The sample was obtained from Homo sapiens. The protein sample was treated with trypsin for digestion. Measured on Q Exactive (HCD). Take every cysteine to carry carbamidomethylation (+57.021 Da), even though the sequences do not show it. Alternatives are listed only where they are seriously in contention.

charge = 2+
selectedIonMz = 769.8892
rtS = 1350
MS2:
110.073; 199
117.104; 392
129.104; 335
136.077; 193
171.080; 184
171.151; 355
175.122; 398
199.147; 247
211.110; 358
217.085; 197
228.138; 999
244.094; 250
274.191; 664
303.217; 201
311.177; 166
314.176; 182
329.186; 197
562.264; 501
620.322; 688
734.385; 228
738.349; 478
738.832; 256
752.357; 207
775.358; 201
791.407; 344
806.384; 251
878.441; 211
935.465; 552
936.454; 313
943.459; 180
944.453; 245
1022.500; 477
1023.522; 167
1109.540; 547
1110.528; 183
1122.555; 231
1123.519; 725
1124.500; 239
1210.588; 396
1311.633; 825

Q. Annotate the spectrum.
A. 175.122 y1; 274.191 y2; 734.385 y6; 791.407 y7; 878.441 y8; 935.465 y9; 1022.500 y10; 1109.540 y11; 1210.588 y12; 1311.633 y13; 228.138 b2; 329.186 b3; 620.322 y5-NH3; 211.110 b2-NH3; 311.177 b3-H2O; 217.085 int TD

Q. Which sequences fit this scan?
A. VQTTSSGSGPFTDVR (near certain, 99%)

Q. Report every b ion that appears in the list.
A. b2 and b3.